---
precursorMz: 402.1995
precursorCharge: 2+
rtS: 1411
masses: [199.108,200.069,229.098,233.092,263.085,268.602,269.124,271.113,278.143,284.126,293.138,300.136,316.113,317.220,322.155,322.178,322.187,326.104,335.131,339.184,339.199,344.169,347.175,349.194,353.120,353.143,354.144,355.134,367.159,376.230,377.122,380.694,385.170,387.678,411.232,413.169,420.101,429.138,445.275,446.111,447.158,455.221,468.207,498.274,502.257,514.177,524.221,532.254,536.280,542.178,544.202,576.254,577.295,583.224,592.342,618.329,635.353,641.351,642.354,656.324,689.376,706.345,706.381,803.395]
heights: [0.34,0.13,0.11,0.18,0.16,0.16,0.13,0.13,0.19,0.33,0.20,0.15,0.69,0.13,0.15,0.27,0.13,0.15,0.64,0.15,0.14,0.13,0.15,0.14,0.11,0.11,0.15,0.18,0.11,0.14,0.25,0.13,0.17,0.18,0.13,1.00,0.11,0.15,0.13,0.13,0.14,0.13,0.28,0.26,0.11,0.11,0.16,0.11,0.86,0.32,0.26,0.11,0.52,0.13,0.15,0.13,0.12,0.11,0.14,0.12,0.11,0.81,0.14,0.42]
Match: PEGEMIK (95%)
Chemical formula: C34H58N8O12S
Precursor mass error: -6.3 ppm
Matched intensity: 33%
Bonds covered: 5 of 6
Protein: Peptidase, M16 family (CCNA_02721, A0A0H3CCX1)
Organism: Caulobacter vibrioides
Neutral mass: 802.384 Da
Termini: one end was not made by the enzyme
Residues the ladder does not order: I6-K7
Peaks accounted for:
199.108 a2
284.126 b3
316.113 int. EGE
385.170 a4
413.169 b4
447.158 int. EGEM
544.202 b5
577.295 y5
706.345 y6
803.395 precursor

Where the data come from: Source species: Caulobacter vibrioides NA1000. Proteins were cut into peptides with trypsin. MS/MS acquired on timsTOF Pro.